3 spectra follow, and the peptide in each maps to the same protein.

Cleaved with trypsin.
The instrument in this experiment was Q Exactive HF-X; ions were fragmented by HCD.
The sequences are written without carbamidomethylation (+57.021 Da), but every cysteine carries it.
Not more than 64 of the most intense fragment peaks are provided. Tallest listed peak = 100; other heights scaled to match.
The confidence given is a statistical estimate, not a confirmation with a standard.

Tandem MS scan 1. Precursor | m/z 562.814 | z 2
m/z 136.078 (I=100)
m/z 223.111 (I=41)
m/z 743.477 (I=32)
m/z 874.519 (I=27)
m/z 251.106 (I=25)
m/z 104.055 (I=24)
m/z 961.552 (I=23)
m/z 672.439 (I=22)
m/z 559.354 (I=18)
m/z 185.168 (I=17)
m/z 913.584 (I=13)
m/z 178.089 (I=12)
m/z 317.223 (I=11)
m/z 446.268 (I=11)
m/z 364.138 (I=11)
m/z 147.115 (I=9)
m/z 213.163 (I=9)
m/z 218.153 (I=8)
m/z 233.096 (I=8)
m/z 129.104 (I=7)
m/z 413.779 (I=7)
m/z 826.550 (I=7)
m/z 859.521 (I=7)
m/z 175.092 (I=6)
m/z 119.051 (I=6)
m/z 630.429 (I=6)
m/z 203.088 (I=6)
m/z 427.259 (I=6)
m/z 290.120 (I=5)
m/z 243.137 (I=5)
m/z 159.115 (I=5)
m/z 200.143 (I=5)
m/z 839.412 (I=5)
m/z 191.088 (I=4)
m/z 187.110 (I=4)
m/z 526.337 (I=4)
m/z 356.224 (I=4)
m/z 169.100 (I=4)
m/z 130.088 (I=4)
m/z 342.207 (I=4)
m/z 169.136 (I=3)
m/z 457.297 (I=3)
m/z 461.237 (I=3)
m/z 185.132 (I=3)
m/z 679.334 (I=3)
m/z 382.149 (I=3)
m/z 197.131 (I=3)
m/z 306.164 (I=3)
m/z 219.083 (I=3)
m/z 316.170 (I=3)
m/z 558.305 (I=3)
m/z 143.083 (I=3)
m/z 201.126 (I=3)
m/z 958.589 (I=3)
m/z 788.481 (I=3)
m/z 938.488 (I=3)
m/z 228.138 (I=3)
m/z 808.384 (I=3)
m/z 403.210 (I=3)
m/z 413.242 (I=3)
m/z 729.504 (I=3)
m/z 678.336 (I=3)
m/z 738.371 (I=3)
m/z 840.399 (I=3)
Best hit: YSMALLEVAK
Conf.: 99%
Matched peaks:
m/z 136.078 (I=100) (imm. Y)
m/z 223.111 (I=41) (a2)
m/z 743.477 (I=32) (y7)
m/z 874.519 (I=27) (y8)
m/z 251.106 (I=25) (b2)
m/z 104.055 (I=24) (imm. M)
m/z 961.552 (I=23) (y9)
m/z 672.439 (I=22) (y6)
m/z 559.354 (I=18) (y5)
m/z 185.168 (I=17) (?)
m/z 913.584 (I=13) (?)
m/z 178.089 (I=12) (?)
m/z 317.223 (I=11) (y3)
m/z 446.268 (I=11) (y4)
m/z 364.138 (I=11) (b3-H2O)
m/z 147.115 (I=9) (y1)
m/z 213.163 (I=9) (?)
m/z 218.153 (I=8) (y2)
m/z 233.096 (I=8) (b2-H2O)
m/z 129.104 (I=7) (y1-H2O)
m/z 413.779 (I=7) (?)
m/z 826.550 (I=7) (?)
m/z 859.521 (I=7) (?)
m/z 175.092 (I=6) (MA-CO internal)
m/z 119.051 (I=6) (?)
m/z 630.429 (I=6) (?)
m/z 203.088 (I=6) (MA internal)
m/z 427.259 (I=6) (ALLE internal)
m/z 290.120 (I=5) (SMA internal)
m/z 243.137 (I=5) (LE internal)
m/z 159.115 (I=5) (?)
m/z 200.143 (I=5) (y2-H2O)
m/z 839.412 (I=5) (?)
m/z 191.088 (I=4) (SM-CO internal)
m/z 187.110 (I=4) (?)
m/z 526.337 (I=4) (?)
m/z 356.224 (I=4) (LLE internal)
m/z 169.100 (I=4) (?)
m/z 130.088 (I=4) (y1-NH3)
m/z 342.207 (I=4) (LEV internal)
m/z 169.136 (I=3) (?)
m/z 457.297 (I=3) (?)
m/z 461.237 (I=3) (?)
m/z 185.132 (I=3) (AL internal)
m/z 679.334 (I=3) (?)
m/z 382.149 (I=3) (b3)
m/z 197.131 (I=3) (?)
m/z 306.164 (I=3) (?)
m/z 219.083 (I=3) (SM internal)
m/z 316.170 (I=3) (?)
m/z 558.305 (I=3) (?)
m/z 143.083 (I=3) (?)
m/z 201.126 (I=3) (y2-NH3)
m/z 958.589 (I=3) (?)
m/z 788.481 (I=3) (?)
m/z 938.488 (I=3) (?)
m/z 228.138 (I=3) (?)
m/z 808.384 (I=3) (?)
m/z 403.210 (I=3) (SMAL internal)
m/z 413.242 (I=3) (LEVA internal)
m/z 729.504 (I=3) (?)
m/z 678.336 (I=3) (?)
m/z 738.371 (I=3) (?)
m/z 840.399 (I=3) (?)

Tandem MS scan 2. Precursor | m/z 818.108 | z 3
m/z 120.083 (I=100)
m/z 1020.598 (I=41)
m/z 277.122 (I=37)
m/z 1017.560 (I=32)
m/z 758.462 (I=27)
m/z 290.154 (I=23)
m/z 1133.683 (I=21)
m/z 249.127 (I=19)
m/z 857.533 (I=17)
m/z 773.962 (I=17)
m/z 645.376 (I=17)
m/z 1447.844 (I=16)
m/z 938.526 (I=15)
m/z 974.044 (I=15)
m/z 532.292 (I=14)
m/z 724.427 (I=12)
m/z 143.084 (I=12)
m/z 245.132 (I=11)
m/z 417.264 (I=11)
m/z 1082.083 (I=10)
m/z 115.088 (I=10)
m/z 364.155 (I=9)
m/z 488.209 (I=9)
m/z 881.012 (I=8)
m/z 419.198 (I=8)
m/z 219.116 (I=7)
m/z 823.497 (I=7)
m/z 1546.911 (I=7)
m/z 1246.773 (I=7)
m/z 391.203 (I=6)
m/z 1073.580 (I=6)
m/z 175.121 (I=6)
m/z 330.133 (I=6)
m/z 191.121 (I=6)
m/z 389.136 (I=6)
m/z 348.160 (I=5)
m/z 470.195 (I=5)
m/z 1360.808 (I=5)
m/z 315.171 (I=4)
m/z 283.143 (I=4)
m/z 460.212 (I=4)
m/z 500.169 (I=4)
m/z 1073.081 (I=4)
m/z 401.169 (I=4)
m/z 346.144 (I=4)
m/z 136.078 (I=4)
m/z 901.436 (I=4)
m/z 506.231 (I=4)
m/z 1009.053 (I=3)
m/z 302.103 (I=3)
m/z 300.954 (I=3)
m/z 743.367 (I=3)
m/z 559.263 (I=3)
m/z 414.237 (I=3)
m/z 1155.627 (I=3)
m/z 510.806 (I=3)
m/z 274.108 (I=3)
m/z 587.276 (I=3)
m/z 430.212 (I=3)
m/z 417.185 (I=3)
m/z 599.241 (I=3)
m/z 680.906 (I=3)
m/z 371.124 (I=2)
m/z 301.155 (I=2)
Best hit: AAFESADDVVSNLIYVLIDNKR
Conf.: 99%
Matched peaks:
m/z 120.083 (I=100) (imm. F)
m/z 1020.598 (I=41) (y8)
m/z 277.122 (I=37) (FE internal)
m/z 1017.560 (I=32) (y18^2)
m/z 758.462 (I=27) (y6)
m/z 290.154 (I=23) (b3)
m/z 1133.683 (I=21) (y9)
m/z 249.127 (I=19) (FE-CO internal)
m/z 857.533 (I=17) (y7)
m/z 773.962 (I=17) (y13^2)
m/z 645.376 (I=17) (y5)
m/z 1447.844 (I=16) (y12)
m/z 938.526 (I=15) (y16^2)
m/z 974.044 (I=15) (y17^2)
m/z 532.292 (I=14) (y4)
m/z 724.427 (I=12) (y12^2)
m/z 143.084 (I=12) (b2)
m/z 245.132 (I=11) (?)
m/z 417.264 (I=11) (y3)
m/z 1082.083 (I=10) (y19^2)
m/z 115.088 (I=10) (a2)
m/z 364.155 (I=9) (FES internal)
m/z 488.209 (I=9) (?)
m/z 881.012 (I=8) (y15^2)
m/z 419.198 (I=8) (b4)
m/z 219.116 (I=7) (AF internal)
m/z 823.497 (I=7) (y14^2)
m/z 1546.911 (I=7) (y13)
m/z 1246.773 (I=7) (y10)
m/z 391.203 (I=6) (a4)
m/z 1073.580 (I=6) (y19-NH3^2)
m/z 175.121 (I=6) (y1)
m/z 330.133 (I=6) (DDV internal)
m/z 191.121 (I=6) (AF-CO internal)
m/z 389.136 (I=6) (SADD internal)
m/z 348.160 (I=5) (AFE internal)
m/z 470.195 (I=5) (?)
m/z 1360.808 (I=5) (y11)
m/z 315.171 (I=4) (SNL internal)
m/z 283.143 (I=4) (VSN-H2O internal)
m/z 460.212 (I=4) (?)
m/z 500.169 (I=4) (?)
m/z 1073.081 (I=4) (y19-H2O^2)
m/z 401.169 (I=4) (ADDV internal)
m/z 346.144 (I=4) (FES-H2O internal)
m/z 136.078 (I=4) (imm. Y)
m/z 901.436 (I=4) (?)
m/z 506.231 (I=4) (b5)
m/z 1009.053 (I=3) (y18-NH3^2)
m/z 302.103 (I=3) (ADD internal)
m/z 300.954 (I=3) (?)
m/z 743.367 (I=3) (?)
m/z 559.263 (I=3) (b6-H2O)
m/z 414.237 (I=3) (VSNL internal)
m/z 1155.627 (I=3) (y20^2)
m/z 510.806 (I=3) (y8^2)
m/z 274.108 (I=3) (SAD internal)
m/z 587.276 (I=3) (?)
m/z 430.212 (I=3) (?)
m/z 417.185 (I=3) (?)
m/z 599.241 (I=3) (?)
m/z 680.906 (I=3) (y11^2)
m/z 371.124 (I=2) (?)
m/z 301.155 (I=2) (VSN internal)

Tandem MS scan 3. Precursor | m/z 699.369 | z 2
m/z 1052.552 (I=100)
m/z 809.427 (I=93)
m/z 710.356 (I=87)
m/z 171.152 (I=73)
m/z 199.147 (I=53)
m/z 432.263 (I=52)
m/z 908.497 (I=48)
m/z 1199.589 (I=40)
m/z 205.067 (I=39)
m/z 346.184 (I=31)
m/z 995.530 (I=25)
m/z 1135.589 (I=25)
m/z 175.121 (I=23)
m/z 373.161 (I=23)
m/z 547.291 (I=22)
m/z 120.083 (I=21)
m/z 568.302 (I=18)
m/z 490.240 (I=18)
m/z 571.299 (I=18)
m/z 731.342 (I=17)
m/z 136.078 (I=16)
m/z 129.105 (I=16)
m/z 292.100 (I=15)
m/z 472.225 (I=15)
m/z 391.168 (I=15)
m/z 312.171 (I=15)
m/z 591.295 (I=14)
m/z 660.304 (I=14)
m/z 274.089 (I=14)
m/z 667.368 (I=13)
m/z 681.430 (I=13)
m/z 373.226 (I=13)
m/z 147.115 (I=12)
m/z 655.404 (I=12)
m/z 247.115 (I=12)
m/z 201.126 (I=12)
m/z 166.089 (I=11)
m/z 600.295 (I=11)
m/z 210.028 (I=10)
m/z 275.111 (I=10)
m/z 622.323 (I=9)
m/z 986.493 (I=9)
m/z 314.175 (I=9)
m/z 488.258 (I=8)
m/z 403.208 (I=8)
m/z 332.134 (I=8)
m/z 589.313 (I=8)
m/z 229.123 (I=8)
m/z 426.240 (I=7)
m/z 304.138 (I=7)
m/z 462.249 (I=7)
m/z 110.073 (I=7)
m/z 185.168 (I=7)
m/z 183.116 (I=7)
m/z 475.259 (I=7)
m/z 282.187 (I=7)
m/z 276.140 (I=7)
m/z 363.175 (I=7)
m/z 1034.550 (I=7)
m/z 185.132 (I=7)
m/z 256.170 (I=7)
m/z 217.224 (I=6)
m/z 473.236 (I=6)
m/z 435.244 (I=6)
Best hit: VVM(ox)GSVVYDGSLR
Conf.: 99%
Matched peaks:
m/z 1052.552 (I=100) (y10)
m/z 809.427 (I=93) (y7)
m/z 710.356 (I=87) (y6)
m/z 171.152 (I=73) (a2)
m/z 199.147 (I=53) (b2)
m/z 432.263 (I=52) (y4)
m/z 908.497 (I=48) (y8)
m/z 1199.589 (I=40) (y11)
m/z 205.067 (I=39) (M(ox)G internal)
m/z 346.184 (I=31) (b3)
m/z 995.530 (I=25) (y9)
m/z 1135.589 (I=25) (y11-CH4SO)
m/z 175.121 (I=23) (y1)
m/z 373.161 (I=23) (?)
m/z 547.291 (I=22) (y5)
m/z 120.083 (I=21) (?)
m/z 568.302 (I=18) (y11-CH4SO^2)
m/z 490.240 (I=18) (b5)
m/z 571.299 (I=18) (b6-H2O)
m/z 731.342 (I=17) (?)
m/z 136.078 (I=16) (imm. Y)
m/z 129.105 (I=16) (?)
m/z 292.100 (I=15) (M(ox)GS internal)
m/z 472.225 (I=15) (b5-H2O)
m/z 391.168 (I=15) (VM(ox)GS internal)
m/z 312.171 (I=15) (?)
m/z 591.295 (I=14) (y11-H2O^2)
m/z 660.304 (I=14) (?)
m/z 274.089 (I=14) (M(ox)GS-H2O internal)
m/z 667.368 (I=13) (p-CH4SO^2)
m/z 681.430 (I=13) (?)
m/z 373.226 (I=13) (?)
m/z 147.115 (I=12) (?)
m/z 655.404 (I=12) (?)
m/z 247.115 (I=12) (VM(ox) internal)
m/z 201.126 (I=12) (SL internal)
m/z 166.089 (I=11) (?)
m/z 600.295 (I=11) (y11^2)
m/z 210.028 (I=10) (?)
m/z 275.111 (I=10) (?)
m/z 622.323 (I=9) (?)
m/z 986.493 (I=9) (?)
m/z 314.175 (I=9) (?)
m/z 488.258 (I=8) (?)
m/z 403.208 (I=8) (b4)
m/z 332.134 (I=8) (?)
m/z 589.313 (I=8) (b6)
m/z 229.123 (I=8) (?)
m/z 426.240 (I=7) (b5-CH4SO)
m/z 304.138 (I=7) (VM(ox)G internal)
m/z 462.249 (I=7) (?)
m/z 110.073 (I=7) (?)
m/z 185.168 (I=7) (?)
m/z 183.116 (I=7) (SL-H2O internal)
m/z 475.259 (I=7) (?)
m/z 282.187 (I=7) (b3-CH4SO)
m/z 276.140 (I=7) (?)
m/z 363.175 (I=7) (?)
m/z 1034.550 (I=7) (y10-H2O)
m/z 185.132 (I=7) (?)
m/z 256.170 (I=7) (?)
m/z 217.224 (I=6) (?)
m/z 473.236 (I=6) (?)
m/z 435.244 (I=6) (?)

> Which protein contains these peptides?
ATP synthase subunit delta (atpH, A0A1D2JXZ1, Brochothrix thermosphacta).

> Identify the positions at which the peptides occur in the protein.
YSMALLEVAK (11-20), AAFESADDVVSNLIYVLIDNKR (65-86), VVMGSVVYDGSLR (155-167).

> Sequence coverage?
45 of 180 residues; coverage 25%.